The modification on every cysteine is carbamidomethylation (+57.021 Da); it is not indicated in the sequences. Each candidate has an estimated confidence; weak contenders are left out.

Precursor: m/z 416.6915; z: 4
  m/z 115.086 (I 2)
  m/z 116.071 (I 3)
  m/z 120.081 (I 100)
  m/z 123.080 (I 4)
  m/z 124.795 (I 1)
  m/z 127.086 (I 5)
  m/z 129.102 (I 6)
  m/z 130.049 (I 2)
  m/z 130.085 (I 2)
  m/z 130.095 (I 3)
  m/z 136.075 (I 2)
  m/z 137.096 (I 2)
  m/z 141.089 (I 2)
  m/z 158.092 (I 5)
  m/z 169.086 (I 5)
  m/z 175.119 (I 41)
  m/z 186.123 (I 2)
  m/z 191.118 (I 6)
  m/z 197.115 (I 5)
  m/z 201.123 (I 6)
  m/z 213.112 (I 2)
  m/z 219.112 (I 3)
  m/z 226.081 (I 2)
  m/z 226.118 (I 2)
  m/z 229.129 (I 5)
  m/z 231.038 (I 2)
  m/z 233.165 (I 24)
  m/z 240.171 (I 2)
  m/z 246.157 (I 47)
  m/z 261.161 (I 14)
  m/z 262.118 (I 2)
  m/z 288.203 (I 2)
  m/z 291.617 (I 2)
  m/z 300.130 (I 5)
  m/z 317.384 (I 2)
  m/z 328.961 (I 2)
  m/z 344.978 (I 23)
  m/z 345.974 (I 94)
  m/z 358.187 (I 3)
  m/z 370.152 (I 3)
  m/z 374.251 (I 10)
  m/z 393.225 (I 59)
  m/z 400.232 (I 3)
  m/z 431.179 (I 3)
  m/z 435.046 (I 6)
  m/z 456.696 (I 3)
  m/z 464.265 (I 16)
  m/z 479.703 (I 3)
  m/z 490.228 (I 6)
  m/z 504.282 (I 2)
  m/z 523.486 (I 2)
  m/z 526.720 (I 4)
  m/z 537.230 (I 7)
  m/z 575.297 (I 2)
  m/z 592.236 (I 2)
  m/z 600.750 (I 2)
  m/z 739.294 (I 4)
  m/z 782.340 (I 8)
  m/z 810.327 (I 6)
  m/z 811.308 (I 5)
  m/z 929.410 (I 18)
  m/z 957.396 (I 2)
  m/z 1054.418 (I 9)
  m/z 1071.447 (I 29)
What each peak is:
175.119: y1 +R
246.157: y2 +A
393.225: y3 +F
197.115: y3^2
464.265: y4 +A
261.161: b2 +FL
739.294: b6
810.327: b7 +A
957.396: b8 +F
1071.447: b9 +N
158.092: y1-NH3
229.129: y2-NH3
575.297: y5-H2O
1054.418: b9-NH3
233.165: a2
782.340: a7
929.410: a8
191.118: int(AF-CO)
219.112: int(AF)
226.118: int(PQ)
262.118: int(FN)
120.081: immonium F
Sequence: FLNDPQAFNEAFAR plus an aluminium ion in place of three protons (+23.958 Da), site not determined
Estimated confidence: 90%
Neutral mass: 1662.737 Da

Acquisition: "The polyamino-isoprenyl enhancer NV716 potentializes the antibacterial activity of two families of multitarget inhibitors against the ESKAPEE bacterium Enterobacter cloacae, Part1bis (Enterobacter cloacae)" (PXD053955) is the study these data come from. Organism: Enterobacter cloacae. Recorded for this sample: strain: ATCC 23355; material: cell lysate; extract: streptavidin enrichment of click-labelled proteins. Peptides were produced with trypsin as the protease. Instrument: Q Exactive Plus. These are deconvoluted peaks, so an ion of higher charge, the precursor included, can appear at its 1+ m/z.